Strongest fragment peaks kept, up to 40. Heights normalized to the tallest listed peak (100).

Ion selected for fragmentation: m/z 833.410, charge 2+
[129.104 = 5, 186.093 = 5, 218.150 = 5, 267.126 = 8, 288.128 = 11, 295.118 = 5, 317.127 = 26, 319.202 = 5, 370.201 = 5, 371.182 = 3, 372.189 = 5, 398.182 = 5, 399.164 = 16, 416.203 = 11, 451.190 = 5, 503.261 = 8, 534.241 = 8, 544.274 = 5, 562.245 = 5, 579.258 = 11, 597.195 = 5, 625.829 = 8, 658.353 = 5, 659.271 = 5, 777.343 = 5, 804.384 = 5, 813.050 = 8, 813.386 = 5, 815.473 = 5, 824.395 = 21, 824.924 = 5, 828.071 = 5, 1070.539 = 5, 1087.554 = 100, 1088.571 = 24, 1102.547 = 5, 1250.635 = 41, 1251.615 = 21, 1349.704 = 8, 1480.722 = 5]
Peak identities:
218.150: y2
319.202: y3
1087.554: y10
544.274: y10²⁺
1250.635: y11
625.829: y11²⁺
1349.704: y12
1480.722: y13
317.127: b3
416.203: b4
579.258: b5
129.104: y1-H2O
1070.539: y10-NH3
398.182: b4-H2O
399.164: b4-NH3
824.395: precursor-H2O²⁺
Best candidate: QGMVYPNEELSVTAK 90%
Matched intensity: 62%
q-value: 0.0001
Measured neutral mass: 1664.805 Da

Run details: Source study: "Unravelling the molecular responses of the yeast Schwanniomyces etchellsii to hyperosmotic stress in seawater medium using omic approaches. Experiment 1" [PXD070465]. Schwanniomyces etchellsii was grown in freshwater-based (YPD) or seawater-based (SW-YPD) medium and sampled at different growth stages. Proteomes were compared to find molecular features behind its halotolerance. Sample details: organism: Schwanniomyces etchellsii; strain: CECT 11406; material: yeast cells. Proteins were subjected to digestion with trypsin. Instrument for these spectra: TripleTOF 6600+.